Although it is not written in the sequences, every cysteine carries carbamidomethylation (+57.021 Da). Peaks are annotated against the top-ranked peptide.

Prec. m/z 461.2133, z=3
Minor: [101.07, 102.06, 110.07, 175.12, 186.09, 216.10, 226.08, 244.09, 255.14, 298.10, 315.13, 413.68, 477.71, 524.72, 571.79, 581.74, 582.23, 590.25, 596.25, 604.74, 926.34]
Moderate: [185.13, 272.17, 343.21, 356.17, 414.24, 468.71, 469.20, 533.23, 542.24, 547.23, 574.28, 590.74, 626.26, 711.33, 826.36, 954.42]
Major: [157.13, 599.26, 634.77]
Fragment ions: 101.07 Imm-Q; 102.06 Imm-E; 110.07 Imm-H; 157.13 a2; 175.12 y1; 185.13 b2; 186.09 int AN; 216.10 int NE-CO; 226.08 int NE-H2O; 244.09 int NE; 255.14 y2-NH3; 272.17 y2; 298.10 int HC; 315.13 int ANE; 343.21 y3; 356.17 y6(2+); 413.68 y7(2+); 414.24 y4; 468.71 y8-H2O(2+); 469.20 y8-NH3(2+); 477.71 y8(2+); 533.23 y9-H2O(2+); 542.24 y9(2+); 574.28 y5; 590.25 y10-H2O(2+); 590.74 y10-NH3(2+); 599.26 y10(2+); 626.26 y11-NH3(2+); 634.77 y11(2+); 711.33 y6; 826.36 y7; 954.42 y8
Sequence: LANEQDHCAAPR, confident, 99%
Mods: only the fixed ones
Matched intensity: 91%
Cleavages seen: 11 of 11
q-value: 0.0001
Source protein: Fibulin-1 (FBLN1, F6PLV7)
Organism: Macaca mulatta
Precursor neutral mass: 1380.618 Da
Order not fixed by the main ion series: none

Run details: Organism: Macaca mulatta. Experimental condition: material: cerebrospinal fluid. Digestion enzyme: trypsin. Fragment spectra were generated by HCD and measured on Q Exactive.